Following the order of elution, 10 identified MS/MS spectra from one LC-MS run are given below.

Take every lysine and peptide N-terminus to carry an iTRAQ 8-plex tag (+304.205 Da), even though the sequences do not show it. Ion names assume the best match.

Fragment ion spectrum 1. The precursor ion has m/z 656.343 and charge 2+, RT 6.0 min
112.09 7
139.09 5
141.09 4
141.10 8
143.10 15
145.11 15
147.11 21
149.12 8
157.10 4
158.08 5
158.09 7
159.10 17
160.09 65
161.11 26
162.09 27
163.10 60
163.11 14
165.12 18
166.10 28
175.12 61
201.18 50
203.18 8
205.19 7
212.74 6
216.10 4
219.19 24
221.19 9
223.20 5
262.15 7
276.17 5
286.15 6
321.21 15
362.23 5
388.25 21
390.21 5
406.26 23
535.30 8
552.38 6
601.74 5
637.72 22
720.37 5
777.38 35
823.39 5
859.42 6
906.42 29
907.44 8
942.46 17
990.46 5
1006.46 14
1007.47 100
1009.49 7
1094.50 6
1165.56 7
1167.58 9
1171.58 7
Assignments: imm(R-NH3) 112.09; y1-NH3 158.09; y1 175.12; y2-NH3 286.15; y3 390.21; b1 406.26; b2 535.30; y7 720.37; y8 777.38; b6 823.39; y9 906.42; b8 1009.49
Peptide call: TEGGSSVSQR - 99%
Calculated monoisotopic mass: 1310.6733 Da
From protein: GCN1 activator of EIF2AK4 (A0A3Q1GAD8)
Taxon: Acanthochromis polyacanthus

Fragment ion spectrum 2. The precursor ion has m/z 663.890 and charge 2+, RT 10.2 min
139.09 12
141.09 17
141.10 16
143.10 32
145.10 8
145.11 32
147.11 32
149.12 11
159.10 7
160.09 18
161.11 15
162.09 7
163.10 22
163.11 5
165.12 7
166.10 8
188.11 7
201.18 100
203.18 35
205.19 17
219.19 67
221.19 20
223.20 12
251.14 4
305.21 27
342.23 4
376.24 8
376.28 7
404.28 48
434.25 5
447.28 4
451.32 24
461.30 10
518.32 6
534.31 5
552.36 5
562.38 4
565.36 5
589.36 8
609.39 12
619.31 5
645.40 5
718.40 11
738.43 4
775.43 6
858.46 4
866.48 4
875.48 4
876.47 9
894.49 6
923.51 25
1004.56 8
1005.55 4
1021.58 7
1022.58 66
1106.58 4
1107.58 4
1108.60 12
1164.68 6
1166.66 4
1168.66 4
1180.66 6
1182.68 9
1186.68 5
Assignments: cleaved tag 305.21; a1 376.28; b1 404.28; y1 451.32; b2 461.30; b3 518.32; y2 552.36; b4 589.36; y3 609.39; b5 718.40; y4 738.43; b7-H2O 858.46; y6 866.48; b7 876.47; y7 923.51
Peptide call: VGGAEGTK - 90%
Calculated monoisotopic mass: 1325.7764 Da

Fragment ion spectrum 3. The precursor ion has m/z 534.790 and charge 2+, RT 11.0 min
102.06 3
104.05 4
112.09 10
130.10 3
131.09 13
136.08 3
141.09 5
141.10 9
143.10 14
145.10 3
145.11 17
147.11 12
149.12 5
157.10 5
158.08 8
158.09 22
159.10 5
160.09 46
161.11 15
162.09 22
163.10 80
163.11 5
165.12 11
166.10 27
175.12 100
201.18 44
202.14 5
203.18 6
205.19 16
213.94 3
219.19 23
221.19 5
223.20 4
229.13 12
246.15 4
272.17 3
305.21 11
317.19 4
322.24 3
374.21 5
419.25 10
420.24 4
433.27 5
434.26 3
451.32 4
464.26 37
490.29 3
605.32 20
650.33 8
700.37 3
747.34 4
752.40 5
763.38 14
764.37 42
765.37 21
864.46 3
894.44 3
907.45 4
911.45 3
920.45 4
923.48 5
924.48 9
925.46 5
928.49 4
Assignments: imm(R-NH3) 112.09; y1-NH3 158.09; y1 175.12; y2-NH3 229.13; y2 246.15; cleaved tag 305.21; y3 317.19; b1 419.25; y4 464.26; b2 490.29; b3 605.32; y6 650.33; b4 752.40
Peptide call: NADFAAR - 99%
Calculated monoisotopic mass: 1067.5667 Da
From protein: Protein Z-dependent protease inhibitor-like (A0A3Q1FTK9)
Taxon: Acanthochromis polyacanthus

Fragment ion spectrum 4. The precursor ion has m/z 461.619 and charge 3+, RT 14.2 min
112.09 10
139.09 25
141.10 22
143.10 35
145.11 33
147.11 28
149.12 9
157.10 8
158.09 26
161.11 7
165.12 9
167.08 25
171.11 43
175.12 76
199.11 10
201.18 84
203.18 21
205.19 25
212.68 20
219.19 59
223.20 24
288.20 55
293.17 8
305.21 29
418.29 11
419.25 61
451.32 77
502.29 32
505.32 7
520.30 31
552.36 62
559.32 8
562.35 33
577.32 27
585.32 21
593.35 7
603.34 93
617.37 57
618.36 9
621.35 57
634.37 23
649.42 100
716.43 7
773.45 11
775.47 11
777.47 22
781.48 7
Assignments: cleaved tag 305.21; b1 419.25; y1 451.32; b2-H2O 502.29; b2 520.30; y2 552.36; a3 593.35; b3-H2O 603.34; b3 621.35; y3 649.42; b4-H2O 716.43
Peptide call: NTTIPTK - 99%
Calculated monoisotopic mass: 1381.8390 Da

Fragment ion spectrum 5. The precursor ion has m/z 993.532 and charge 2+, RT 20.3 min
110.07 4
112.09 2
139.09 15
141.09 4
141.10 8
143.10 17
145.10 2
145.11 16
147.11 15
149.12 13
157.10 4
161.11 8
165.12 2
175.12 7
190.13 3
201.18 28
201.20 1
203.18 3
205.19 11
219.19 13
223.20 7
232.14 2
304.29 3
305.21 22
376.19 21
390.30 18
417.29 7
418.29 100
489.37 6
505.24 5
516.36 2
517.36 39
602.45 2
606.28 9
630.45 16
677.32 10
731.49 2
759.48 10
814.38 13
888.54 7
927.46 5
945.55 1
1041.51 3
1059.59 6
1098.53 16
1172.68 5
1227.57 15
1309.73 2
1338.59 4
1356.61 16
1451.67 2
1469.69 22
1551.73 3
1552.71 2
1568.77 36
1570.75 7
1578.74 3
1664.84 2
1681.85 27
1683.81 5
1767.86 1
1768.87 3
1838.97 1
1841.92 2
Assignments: imm(H) 110.07; imm(R-NH3) 112.09; y1 175.12; y2 232.14; cleaved tag 305.21; y4 376.19; a1 390.30; b1 418.29; a2 489.37; y5 505.24; b2 517.36; a3 602.45; y6 606.28; b3 630.45; y7 677.32; b4 759.48; y8 814.38; b5 888.54; y9 927.46; b6 945.55; y10 1041.51; b7 1059.59; y11 1098.53; b8 1172.68; y12 1227.57; b9 1309.73; y13-H2O 1338.59; y13 1356.61; y14-H2O 1451.67; y14 1469.69; y15-NH3 1551.73; y15 1568.77
Peptide call: IVLEEGNLHATEGSGR - 99%
Calculated monoisotopic mass: 1985.0485 Da

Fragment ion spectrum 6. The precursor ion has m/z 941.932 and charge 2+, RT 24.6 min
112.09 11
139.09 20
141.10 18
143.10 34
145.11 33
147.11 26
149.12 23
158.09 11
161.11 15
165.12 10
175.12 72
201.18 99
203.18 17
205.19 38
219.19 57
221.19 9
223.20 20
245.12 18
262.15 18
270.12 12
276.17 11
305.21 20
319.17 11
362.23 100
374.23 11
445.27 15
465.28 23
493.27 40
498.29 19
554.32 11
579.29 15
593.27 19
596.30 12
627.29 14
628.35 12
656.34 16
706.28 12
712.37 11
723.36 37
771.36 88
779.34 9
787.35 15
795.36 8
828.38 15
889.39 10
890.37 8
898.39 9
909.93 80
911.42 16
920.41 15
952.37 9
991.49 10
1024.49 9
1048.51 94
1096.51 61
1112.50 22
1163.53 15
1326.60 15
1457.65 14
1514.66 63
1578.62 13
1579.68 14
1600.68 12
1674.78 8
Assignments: imm(R-NH3) 112.09; y1-NH3 158.09; y1 175.12; y2-NH3 245.12; y2 262.15; cleaved tag 305.21; b1 362.23; a2 465.28; b2 493.27; y5-CH4SO 579.29; a3 628.35; b3 656.34; b4 771.36; y7-CH4SO 795.36; b5 828.38; precursor-CH4SO^2 909.93; y9-CH4SO 991.49; b7 1024.49; y10-CH4SO 1048.51; y10 1112.50; y11-CH4SO 1163.53
Peptide call: GMYDGPVSEFSM[Oxidation]SR - 99%
Calculated monoisotopic mass: 1881.8544 Da
From protein: Dihydropyrimidinase like 3 (A0A3Q1GHY4)
Taxon: Acanthochromis polyacanthus

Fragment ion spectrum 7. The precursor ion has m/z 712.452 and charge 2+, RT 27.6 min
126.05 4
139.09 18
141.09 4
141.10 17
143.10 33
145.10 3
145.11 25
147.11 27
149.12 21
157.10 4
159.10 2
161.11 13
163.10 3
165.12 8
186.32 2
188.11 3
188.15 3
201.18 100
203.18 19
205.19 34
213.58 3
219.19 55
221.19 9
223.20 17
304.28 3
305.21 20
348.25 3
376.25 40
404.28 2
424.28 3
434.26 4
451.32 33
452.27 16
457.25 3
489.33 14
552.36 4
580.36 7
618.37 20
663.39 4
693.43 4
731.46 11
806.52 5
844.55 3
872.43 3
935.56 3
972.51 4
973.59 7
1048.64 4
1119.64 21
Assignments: cleaved tag 305.21; a1 348.25; b1 376.25; y1 451.32; b2 489.33; y2 580.36; b3 618.37; y3 693.43; b4 731.46; y4 806.52; b5 844.55; y5 935.56; b6 973.59; y6 1048.64
Peptide call: AIELLEK - 99%
Calculated monoisotopic mass: 1422.8907 Da

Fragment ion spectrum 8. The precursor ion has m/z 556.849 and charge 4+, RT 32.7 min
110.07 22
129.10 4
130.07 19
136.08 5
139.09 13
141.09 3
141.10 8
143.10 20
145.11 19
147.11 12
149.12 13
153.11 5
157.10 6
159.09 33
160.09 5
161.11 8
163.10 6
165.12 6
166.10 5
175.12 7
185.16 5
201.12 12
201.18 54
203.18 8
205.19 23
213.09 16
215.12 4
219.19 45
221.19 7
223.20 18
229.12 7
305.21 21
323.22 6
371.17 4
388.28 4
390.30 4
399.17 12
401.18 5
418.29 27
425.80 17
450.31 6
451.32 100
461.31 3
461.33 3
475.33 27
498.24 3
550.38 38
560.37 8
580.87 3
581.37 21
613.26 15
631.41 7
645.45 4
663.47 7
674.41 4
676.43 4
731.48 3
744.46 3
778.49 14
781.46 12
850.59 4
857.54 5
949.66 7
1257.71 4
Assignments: imm(W) 159.09; cleaved tag 305.21; a1 390.30; internal PDW 399.17; internal DWV 401.18; b1 418.29; b2^2 425.80; y1 451.32; b3^2 475.33; y2 550.38; b5^2 581.37; internal PDWVD 613.26; y3-H2O 645.45; y3 663.47; b6^2 674.41; y4 778.49; b8^2 781.46; b2 850.59; b3 949.66; y8-H2O 1257.71
Peptide call: LKVPDWVDLVK - 99%
Calculated monoisotopic mass: 2223.3759 Da

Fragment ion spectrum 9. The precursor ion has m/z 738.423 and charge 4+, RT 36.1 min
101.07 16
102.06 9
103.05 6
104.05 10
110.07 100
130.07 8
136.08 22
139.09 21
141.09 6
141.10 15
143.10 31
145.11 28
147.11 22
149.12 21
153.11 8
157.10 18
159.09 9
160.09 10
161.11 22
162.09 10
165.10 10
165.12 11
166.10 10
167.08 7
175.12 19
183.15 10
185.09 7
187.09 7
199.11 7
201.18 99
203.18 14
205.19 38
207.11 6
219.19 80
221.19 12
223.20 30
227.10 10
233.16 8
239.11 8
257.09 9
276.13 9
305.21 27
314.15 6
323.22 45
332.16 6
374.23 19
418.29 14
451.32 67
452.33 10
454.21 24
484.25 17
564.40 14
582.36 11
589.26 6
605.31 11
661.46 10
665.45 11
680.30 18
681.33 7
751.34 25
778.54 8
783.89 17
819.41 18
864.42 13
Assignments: imm(E) 102.06; imm(H) 110.07; imm(Y) 136.08; cleaved tag 305.21; y1 451.32; b5^2 484.25; y2 564.40; b7^2 605.31; y3 665.45; y4 778.54; b10^2 783.89; b11^2 819.41
Peptide call: RYNNDLELEDAIHTAILTLK - 90%
Calculated monoisotopic mass: 2949.6385 Da
From protein: Proteasome subunit alpha type (A0A3Q1G056)
Taxon: Acanthochromis polyacanthus

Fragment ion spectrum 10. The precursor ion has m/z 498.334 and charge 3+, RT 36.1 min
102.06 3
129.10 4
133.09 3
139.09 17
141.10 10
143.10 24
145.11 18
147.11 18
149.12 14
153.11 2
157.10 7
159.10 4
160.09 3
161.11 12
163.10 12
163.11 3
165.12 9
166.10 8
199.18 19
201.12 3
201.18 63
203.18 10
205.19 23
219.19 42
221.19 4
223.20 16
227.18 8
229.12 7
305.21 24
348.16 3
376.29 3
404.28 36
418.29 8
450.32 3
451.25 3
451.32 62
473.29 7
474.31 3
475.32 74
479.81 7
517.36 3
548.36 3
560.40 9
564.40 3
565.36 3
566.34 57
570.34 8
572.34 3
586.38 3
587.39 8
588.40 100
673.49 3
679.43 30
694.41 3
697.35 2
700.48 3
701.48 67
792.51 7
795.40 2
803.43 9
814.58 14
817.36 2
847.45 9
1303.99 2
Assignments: internal LL-CO 199.18; internal LD-CO 201.12; internal LL 227.18; internal LD 229.12; cleaved tag 305.21; a1 376.29; b1 404.28; y1 451.32; b2 475.32; a3 560.40; y2 566.34; b3 588.40; a4 673.49; y3 679.43; b4 701.48; y4 792.51
Peptide call: VALLLLDK - 99%
Calculated monoisotopic mass: 1491.9850 Da
From protein: Ankyrin 2 (ANK2, A0A3Q1ESW6)
Taxon: Acanthochromis polyacanthus

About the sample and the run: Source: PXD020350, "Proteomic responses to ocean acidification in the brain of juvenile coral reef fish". Organism: Acanthochromis polyacanthus. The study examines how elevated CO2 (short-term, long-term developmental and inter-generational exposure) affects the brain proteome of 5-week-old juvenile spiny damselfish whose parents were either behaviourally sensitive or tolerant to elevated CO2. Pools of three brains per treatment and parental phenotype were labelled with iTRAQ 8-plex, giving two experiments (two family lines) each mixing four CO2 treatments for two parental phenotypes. The proteins underwent trypsin digestion. Which instrument? Q Exactive HF.